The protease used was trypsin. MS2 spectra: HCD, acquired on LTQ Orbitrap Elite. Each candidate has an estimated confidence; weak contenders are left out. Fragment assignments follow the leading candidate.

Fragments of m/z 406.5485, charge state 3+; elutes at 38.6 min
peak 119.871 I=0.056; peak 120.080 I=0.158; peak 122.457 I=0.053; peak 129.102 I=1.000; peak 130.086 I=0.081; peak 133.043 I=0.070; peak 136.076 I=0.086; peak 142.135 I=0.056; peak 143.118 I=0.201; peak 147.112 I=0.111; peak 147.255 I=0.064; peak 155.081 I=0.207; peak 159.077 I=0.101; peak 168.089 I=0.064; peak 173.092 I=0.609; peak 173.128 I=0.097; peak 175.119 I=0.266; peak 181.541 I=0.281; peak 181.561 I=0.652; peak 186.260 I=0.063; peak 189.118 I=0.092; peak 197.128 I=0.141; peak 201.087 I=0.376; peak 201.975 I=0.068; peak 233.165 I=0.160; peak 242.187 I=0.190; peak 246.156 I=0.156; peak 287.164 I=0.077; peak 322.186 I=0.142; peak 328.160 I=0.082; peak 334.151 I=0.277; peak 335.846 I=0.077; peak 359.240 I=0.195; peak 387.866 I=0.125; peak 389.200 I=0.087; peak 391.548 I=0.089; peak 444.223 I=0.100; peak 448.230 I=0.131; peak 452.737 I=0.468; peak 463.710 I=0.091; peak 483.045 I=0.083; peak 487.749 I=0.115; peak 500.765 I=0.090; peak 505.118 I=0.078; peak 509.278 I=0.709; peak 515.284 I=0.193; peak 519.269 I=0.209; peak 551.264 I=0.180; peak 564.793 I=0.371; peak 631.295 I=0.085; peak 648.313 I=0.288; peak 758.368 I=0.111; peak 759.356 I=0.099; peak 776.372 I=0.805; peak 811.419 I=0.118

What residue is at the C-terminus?
Arginine (R).

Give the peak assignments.
133.043,imm. C(cam)
173.092,a2
175.119,y1
201.087,b2
242.187,LK internal
246.156,y2
359.240,y3
444.223,y7-NH3^2
452.737,y7^2
500.765,y8-NH3^2
509.278,y8^2
519.269,y4
564.793,y9-H2O^2
648.313,y5
758.368,y6-H2O
776.372,y6

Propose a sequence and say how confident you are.
AELKQEC[+57.0215]LAR
Est. probability: 99%
Could also be: n/a

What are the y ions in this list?
y1, y2, y3, y4, y5, y6, y7 and y8.